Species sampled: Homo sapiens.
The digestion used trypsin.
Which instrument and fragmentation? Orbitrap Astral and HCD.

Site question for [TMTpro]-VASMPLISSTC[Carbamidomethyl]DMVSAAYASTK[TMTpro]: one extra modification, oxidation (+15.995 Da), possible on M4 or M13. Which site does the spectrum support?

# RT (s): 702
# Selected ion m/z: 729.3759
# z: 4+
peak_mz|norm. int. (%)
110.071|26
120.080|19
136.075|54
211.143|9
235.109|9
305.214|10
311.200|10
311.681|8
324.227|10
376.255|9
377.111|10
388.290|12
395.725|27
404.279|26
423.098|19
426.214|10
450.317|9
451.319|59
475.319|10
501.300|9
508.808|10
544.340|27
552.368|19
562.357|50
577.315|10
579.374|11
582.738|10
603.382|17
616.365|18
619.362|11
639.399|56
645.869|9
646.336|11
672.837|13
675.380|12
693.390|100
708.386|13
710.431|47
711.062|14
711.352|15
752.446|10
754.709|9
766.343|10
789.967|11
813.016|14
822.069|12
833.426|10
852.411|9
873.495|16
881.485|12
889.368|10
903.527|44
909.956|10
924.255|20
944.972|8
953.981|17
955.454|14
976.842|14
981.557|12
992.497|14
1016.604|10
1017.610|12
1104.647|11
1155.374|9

So it is M13: [TMTpro]-VASMPLISSTC[Carbamidomethyl]DM[Oxidation]VSAAYASTK[TMTpro]. b4 at 693.390, b6 at 903.527 and b7 at 1016.604 can be matched with the modification on M13, but not with it on M4.

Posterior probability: 0.99
Explained peaks:
Y immonium: 136.075
PL internal: 211.143
AY internal: 235.109
intact tag: 305.214
y3-H2O++: 311.200
PLI internal: 324.227
TC[Carbamidomethyl]D internal: 377.111
b1: 404.279
C[Carbamidomethyl]DM[Oxidation] internal: 423.098
y1: 451.319
b2: 475.319
b3-H2O: 544.340
y2: 552.368
b3: 562.357
y3: 639.399
b4-H2O: 675.380
b4: 693.390
y4: 710.431
y5: 873.495
b6: 903.527
b7: 1016.604
b7 M+1: 1017.610